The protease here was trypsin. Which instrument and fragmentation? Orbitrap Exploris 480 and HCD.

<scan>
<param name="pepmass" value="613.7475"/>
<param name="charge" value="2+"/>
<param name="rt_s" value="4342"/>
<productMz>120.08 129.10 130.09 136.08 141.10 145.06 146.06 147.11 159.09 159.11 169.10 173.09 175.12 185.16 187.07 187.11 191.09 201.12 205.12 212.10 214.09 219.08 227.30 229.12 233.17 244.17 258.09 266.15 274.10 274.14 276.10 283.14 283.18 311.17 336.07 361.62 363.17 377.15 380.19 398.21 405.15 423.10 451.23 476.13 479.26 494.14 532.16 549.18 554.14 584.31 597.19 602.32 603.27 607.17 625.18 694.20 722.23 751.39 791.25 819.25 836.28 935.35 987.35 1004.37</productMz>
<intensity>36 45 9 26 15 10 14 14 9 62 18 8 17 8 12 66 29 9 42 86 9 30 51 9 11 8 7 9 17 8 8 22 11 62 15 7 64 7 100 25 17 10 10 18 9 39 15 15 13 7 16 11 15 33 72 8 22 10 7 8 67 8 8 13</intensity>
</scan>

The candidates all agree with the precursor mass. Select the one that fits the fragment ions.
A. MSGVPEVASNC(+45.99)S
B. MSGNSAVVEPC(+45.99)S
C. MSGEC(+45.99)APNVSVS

MSGEC(+45.99)APNVSVS, candidate C. Compare the matched b and y ions: 2 for A, 2 for B and 10 for C.

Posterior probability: 0.99
Annotated peaks: y2 at 205.12, y6 at 602.32, b2 at 219.08, b3 at 276.10, b4 at 405.15, b5 at 554.14, b6 at 625.18, b7 at 722.23, b8 at 836.28, b9 at 935.35, y2-18 at 187.11, y3-18 at 274.14, y6-18 at 584.31, b3-18 at 258.09, b6-18 at 607.17, b8-17 at 819.25, b10-18 at 1004.37, a2 at 191.09, a4 at 377.15, a6 at 597.19, internal SGE at 274.10, internal APN at 283.14, internal PNV at 311.17, internal GEC(+45.99) at 336.07, internal PNVS at 398.21, internal SGEC(+45.99) at 423.10